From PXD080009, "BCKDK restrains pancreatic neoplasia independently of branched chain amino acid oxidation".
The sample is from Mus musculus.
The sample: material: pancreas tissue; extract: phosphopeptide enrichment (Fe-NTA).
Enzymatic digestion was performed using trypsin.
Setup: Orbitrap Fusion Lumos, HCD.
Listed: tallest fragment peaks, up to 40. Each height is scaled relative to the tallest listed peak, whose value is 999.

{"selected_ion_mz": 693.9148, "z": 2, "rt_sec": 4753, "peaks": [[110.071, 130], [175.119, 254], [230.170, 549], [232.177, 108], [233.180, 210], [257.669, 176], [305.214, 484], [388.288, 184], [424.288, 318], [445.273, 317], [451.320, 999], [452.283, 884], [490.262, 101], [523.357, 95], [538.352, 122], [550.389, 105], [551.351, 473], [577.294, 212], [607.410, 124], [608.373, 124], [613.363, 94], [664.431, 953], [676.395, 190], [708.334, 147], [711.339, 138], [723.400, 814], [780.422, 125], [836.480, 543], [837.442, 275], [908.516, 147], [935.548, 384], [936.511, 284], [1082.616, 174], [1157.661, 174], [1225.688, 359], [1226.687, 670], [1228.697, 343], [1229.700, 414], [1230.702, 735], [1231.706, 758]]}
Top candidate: [TMTpro]-FVGDGGVK[TMTpro] (very high, 99%)
PTMs: a TMTpro tag on the N-terminus and a TMTpro tag on K8; Elemental formula: C51[13C]14H105N11[15N]4O17; Calculated mass: 1385.8164 Da; Cleavages seen: 7 of 7; From protein: Pancreatic secretory granule membrane major glycoprotein GP2 (Gp2, Q9D733); Residues: 89-96; Organism: Mus musculus; Neutral mass: 1385.815 Da
Assignments:
ion	m/z
tag ion	305.214
a1	424.288
y1	451.320
b1	452.283
a2	523.357
y2	550.389
b2	551.351
y3	607.410
b3	608.373
y4	664.431
b4	723.400
b5	780.422
y6	836.480
b6	837.442
a7	908.516
y7	935.548
b7	936.511